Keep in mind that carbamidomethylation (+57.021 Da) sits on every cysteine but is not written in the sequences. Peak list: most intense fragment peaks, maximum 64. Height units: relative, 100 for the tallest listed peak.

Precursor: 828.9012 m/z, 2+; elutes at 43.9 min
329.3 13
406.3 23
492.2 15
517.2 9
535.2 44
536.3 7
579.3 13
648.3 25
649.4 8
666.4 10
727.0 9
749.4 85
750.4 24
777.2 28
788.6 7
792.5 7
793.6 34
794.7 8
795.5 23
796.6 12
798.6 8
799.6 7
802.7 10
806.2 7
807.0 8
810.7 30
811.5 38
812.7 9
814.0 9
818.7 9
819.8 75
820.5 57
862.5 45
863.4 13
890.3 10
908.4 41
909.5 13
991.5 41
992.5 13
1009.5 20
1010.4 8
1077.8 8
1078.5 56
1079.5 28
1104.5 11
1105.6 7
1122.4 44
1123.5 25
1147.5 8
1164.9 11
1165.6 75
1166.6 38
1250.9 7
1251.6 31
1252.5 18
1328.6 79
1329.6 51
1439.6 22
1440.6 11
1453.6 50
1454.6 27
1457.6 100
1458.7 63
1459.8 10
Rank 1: AKEYSSEITIESDGK
Probability: 99%
PTMs: none
Elemental formula: C70H113N17O29
Precursor error: -0.7 ppm
Backbone bonds with an ion: 12 of 14
Protein match: Phosphocarrier protein HPr (ptsH, O51507)
Location: 26-40
Residues the ladder does not order: S12-D13, G14-K15
Matched peaks: 329.3: b3 | 406.3: y4 | 492.2: b4 | 517.2: y5-H2O | 535.2: y5 | 536.3: y5 isotope | 579.3: b5 | 648.3: y6 or b6-H2O | 749.4: y7 | 750.4: y7 isotope | 777.2: b7-H2O | 793.6: y14++ | 819.8: precursor-H2O++ | 862.5: y8 | 863.4: y8 isotope | 890.3: b8-H2O | 908.4: b8 | 909.5: b8 isotope | 991.5: y9 | 1009.5: b9 | 1010.4: b9 isotope | 1078.5: y10 | 1079.5: y10 isotope | 1104.5: b10-H2O | 1122.4: b10 | 1123.5: b10 isotope | 1147.5: y11-H2O | 1165.6: y11 | 1166.6: y11 isotope | 1251.6: b11 | 1252.5: b11 isotope | 1328.6: y12 | 1329.6: y12 isotope | 1439.6: y13-H2O | 1453.6: b13 | 1454.6: b13 isotope | 1457.6: y13 | 1458.7: y13 isotope

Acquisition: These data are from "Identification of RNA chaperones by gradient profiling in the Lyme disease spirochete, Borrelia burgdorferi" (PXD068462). Species of origin: Borreliella burgdorferi. Proteolysis: trypsin. MS instrument: LTQ Orbitrap Velos | fragmentation: CID. Low-resolution MS/MS; allow 0.5 m/z on fragment masses.